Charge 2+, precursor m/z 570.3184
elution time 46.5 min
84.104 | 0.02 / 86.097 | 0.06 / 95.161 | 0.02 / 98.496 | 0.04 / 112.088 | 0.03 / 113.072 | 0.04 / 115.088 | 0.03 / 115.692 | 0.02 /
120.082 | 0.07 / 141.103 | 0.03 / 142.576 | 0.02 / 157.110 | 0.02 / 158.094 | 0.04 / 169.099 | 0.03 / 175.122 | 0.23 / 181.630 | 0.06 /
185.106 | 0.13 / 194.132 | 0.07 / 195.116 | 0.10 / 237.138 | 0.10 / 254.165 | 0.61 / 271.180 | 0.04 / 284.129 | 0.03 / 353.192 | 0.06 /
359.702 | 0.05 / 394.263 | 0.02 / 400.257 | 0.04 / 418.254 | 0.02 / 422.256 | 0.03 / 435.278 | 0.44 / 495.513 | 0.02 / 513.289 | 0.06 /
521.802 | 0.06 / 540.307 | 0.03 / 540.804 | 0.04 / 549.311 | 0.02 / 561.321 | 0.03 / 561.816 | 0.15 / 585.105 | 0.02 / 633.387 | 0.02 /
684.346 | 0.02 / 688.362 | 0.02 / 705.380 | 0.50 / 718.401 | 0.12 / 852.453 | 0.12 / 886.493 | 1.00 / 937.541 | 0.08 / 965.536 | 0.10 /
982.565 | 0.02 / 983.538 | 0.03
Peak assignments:
175.122: y1
435.278: y3
718.401: y6
359.702: y6++
886.493: y8
521.802: y9++
254.165: b2
422.256: b4
705.380: b7
353.192: b7++
852.453: b8
965.536: b9
157.110: y1-H2O
158.094: y1-NH3
271.180: y2-NH3
418.254: y3-NH3
513.289: y9-NH3++
237.138: b2-NH3
394.263: a4
937.541: a9
561.321: precursor-H2O++
561.816: precursor-NH3++
141.103: int. PA-CO
169.099: int. PA
284.129: int. PAD
86.097: Imm-L/I
112.088: Imm-R-NH3
120.082: Imm-F
Putative IDs: {"PRPAPADFLR": "99%"}
Chemical formula: C52H82N16O13
Precursor mass error: -2.2 ppm
Intensity explained: 83%

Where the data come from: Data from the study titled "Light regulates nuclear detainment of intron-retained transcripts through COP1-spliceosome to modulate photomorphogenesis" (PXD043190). In terms of species, the sample is from Arabidopsis thaliana. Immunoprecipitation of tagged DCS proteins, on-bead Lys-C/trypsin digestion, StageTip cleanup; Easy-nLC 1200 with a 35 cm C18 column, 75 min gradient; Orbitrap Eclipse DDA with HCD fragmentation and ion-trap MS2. Sample details: genotype: DCS2 overexpression (YFP tag); treatment: immunoprecipitation bait DCS2 (YFP tag). Enzymatic digestion was performed using trypsin. Fragmentation was done with HCD.